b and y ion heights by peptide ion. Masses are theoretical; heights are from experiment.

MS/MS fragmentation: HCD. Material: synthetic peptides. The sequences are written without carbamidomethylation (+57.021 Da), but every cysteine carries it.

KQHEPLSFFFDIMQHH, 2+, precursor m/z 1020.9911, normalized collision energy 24
(156.077,38) y1
(293.136,23) y2
(394.220,20) b3
(421.194,7) y3
(523.262,99) b4
(552.235,17) y4
(665.319,32) y5
(733.399,9) b6
(759.864,9) y12++
(780.346,9) y6
(820.431,7) b7
(874.927,10) b14++
(892.914,68) y14++
(927.414,14) y7
(943.456,100) b15++
(956.944,18) y15++
(967.500,13) b8
(1074.483,9) y8
(1308.583,10) y10
(1376.663,12) b11
(1518.720,24) y12

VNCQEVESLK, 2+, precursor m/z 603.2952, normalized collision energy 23
(147.113,13) y1
(214.119,48) b2
(260.197,4) y2
(347.229,22) y3
(374.149,21) b3
(476.271,25) y4
(496.740,78) y8++
(502.208,2) b4
(553.761,78) y9++
(575.340,21) y5
(631.250,9) b5
(704.383,30) y6
(730.319,6) b6
(832.441,38) y7
(859.361,7) b7
(992.472,100) y8
(1059.478,2) b9
(1106.515,15) y9

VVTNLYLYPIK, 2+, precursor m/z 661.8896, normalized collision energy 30
(147.113,27) y1
(199.144,58) b2
(260.197,4) y2
(300.192,8) b3
(357.250,81) y3
(414.235,6) b4
(520.313,48) y4
(527.319,6) b5
(633.397,26) y5
(690.382,6) b6
(796.460,63) y6
(909.544,30) y7
(1023.587,25) y8
(1124.635,100) y9
(1223.703,6) y10

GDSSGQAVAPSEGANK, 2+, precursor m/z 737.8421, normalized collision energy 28
(147.113,4) y1
(260.088,3) b3
(261.156,4) y2
(389.214,8) y4
(404.141,5) b5
(532.200,9) b6
(603.237,18) b7
(702.342,77) y7
(773.379,100) y8
(872.447,43) y9
(943.484,39) y10
(1128.564,9) y12

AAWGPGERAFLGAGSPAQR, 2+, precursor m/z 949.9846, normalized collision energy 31
(175.119,100) y1
(386.182,23) b4
(471.267,35) y4
(558.299,19) y5
(615.321,16) y6
(615.839,52) y12++
(671.339,15) b14++
(743.379,35) y8
(757.397,36) y15++
(785.908,26) y16++
(825.400,18) b8
(856.464,24) y9
(878.948,19) y17++
(1003.532,18) y10
(1074.569,42) y11
(1156.590,19) b11
(1341.670,11) b14
(1428.702,48) b15
(1724.850,40) b18

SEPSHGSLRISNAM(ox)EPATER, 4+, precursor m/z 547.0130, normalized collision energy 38
(175.119,22) y1
(217.082,22) b2
(287.153,24) y5++
(304.162,3) y2
(314.135,1) b3
(401.167,1) b4
(405.209,20) y3
(422.546,1) b12+++
(464.230,1) y12+++
(476.246,32) y4
(532.778,1) b10++
(573.299,100) y5
(576.294,3) b11++
(595.628,6) y16+++
(624.639,1) y17+++
(633.315,26) b12++
(656.990,1) y18+++
(668.834,24) b13++
(702.342,13) y6
(742.352,4) b14++
(795.899,1) y14++
(806.873,1) b15++
(824.410,6) y15++
(892.939,1) y16++

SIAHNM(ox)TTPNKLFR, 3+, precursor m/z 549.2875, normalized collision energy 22
(175.119,4) y1
(201.123,26) b2
(272.160,6) b3
(282.187,1) y4++
(322.187,2) y2
(335.652,1) b6++
(386.176,3) b7++
(387.735,31) y6++
(409.219,6) b4
(435.271,4) y3
(436.700,5) b8++
(438.259,5) y7++
(488.782,1) y8++
(523.262,4) b5
(562.300,2) y9++
(563.366,3) y4
(606.296,1) b11++
(619.322,27) y10++
(662.838,2) b12++
(670.298,2) b6
(687.851,30) y11++
(723.370,100) y12++
(736.372,2) b13++
(771.345,1) b7
(774.462,28) y6
(872.393,8) b8

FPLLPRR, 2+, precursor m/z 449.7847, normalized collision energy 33
(175.119,23) y1
(245.128,13) b2
(271.182,5) y4++
(327.724,4) y5++
(331.220,1) y2
(358.213,8) b3
(376.250,100) y6++
(428.273,23) y3
(471.297,3) b4
(541.357,9) y4
(654.441,15) y5
(724.450,3) b6
(751.494,6) y6

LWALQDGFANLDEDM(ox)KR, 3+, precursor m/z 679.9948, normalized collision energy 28
(175.119,4) y1
(225.628,1) y3++
(283.142,1) y4++
(300.171,47) b2
(303.214,1) y2
(347.663,1) y5++
(371.208,29) b3
(405.177,1) y6++
(450.249,5) y3
(461.719,1) y7++
(484.292,3) b4
(518.740,3) y8++
(554.259,4) y9++
(565.276,3) y4
(612.350,1) b5
(627.793,3) y10++
(656.304,19) y11++
(694.319,6) y5
(713.817,18) y12++
(777.846,26) y13++
(809.346,9) y6
(834.388,34) y14++
(869.907,100) y15++
(922.430,5) y7
(931.467,3) b8
(962.947,10) y16++
(1002.504,1) b9
(1036.473,8) y8
(1107.510,9) y9
(1254.578,2) y10
(1311.600,2) y11
(1426.627,3) y12